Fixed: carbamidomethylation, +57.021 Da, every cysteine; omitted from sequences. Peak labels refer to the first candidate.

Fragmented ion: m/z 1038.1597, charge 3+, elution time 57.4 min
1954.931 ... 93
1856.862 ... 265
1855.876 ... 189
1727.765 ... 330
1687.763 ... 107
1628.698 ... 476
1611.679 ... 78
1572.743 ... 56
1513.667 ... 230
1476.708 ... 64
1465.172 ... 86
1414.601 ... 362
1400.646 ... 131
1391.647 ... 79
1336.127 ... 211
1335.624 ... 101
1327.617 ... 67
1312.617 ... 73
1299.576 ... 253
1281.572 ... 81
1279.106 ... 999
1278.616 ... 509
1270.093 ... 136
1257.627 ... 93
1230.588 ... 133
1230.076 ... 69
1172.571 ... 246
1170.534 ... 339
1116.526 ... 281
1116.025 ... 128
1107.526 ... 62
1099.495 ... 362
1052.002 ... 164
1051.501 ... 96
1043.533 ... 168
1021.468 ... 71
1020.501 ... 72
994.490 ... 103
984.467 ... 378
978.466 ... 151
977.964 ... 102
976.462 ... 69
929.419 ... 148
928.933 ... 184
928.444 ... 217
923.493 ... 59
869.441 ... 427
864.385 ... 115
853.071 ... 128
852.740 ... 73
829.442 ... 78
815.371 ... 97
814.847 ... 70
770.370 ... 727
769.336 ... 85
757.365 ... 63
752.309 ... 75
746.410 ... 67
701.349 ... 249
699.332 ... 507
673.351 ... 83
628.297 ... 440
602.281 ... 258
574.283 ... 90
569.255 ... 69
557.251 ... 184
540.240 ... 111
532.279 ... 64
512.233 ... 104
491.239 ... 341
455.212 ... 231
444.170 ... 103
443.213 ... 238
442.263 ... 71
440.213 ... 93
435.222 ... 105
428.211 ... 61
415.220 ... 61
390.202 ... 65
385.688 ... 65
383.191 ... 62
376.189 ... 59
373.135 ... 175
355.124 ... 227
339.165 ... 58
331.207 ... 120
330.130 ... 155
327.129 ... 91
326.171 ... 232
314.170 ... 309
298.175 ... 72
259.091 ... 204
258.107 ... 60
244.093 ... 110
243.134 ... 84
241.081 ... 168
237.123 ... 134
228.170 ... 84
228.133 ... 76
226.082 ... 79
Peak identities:
mz,ion
331.207,y3
491.239,y4
628.297,y5
699.332,y6
770.370,y7
385.688,y7^2+
869.441,y8
435.222,y8^2+
984.467,y9
1099.495,y10
1170.534,y11
1299.576,y12
1414.601,y13
1513.667,y14
1628.698,y15
814.847,y15^2+
1727.765,y16
864.385,y16^2+
1855.876,y17
1954.931,y18
977.964,y18^2+
1051.501,y19^2+
1116.025,y20^2+
1172.571,y21^2+
1230.076,y22^2+
1278.616,y23^2+
1335.624,y24^2+
314.170,b3
443.213,b4
557.251,b5
769.336,b7
1281.572,y12-H2O
1611.679,y15-NH3
1270.093,y23-NH3^2+
752.309,b7-NH3
415.220,a4
226.082,int(EN-H2O)
228.170,int(VK)
241.081,int(EE-H2O)
243.134,int(IE)
244.093,int(EN)
259.091,int(EE)
326.171,int(PDI)
327.129,int(NPD)
330.130,int(AEE)
355.124,int(EEN-H2O)
373.135,int(EEN)
376.189,int(EFV)
390.202,int(IEF)
440.213,int(NPDI)
442.263,int(VKVD)
444.170,int(AEEN)
455.212,int(PDIE)
602.281,int(PDIEF)
701.349,int(PDIEFV)
978.466,y18^2+ isotope
1052.002,y19^2+ isotope
1116.526,y20^2+ isotope
1230.588,y22^2+ isotope
1279.106,y23^2+ isotope
1336.127,y24^2+ isotope
Top hit: LAEENPDIEFVKVDVDEADDVAAHCGVR 99%
Modified residues: only the fixed ones
Precursor mass error: +3.8 ppm
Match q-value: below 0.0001
From protein: Thioredoxin (Trx-h1, B7G0C9)
Position in protein: 45-72
Organism: Phaeodactylum tricornutum
Measured neutral mass: 3111.457 Da

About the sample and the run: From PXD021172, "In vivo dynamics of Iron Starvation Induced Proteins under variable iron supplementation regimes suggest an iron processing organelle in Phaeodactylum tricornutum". Taxonomy: Phaeodactylum tricornutum. Sample conditions: material: cells. The peptides result from digestion with trypsin. MS instrument: Q Exactive Plus.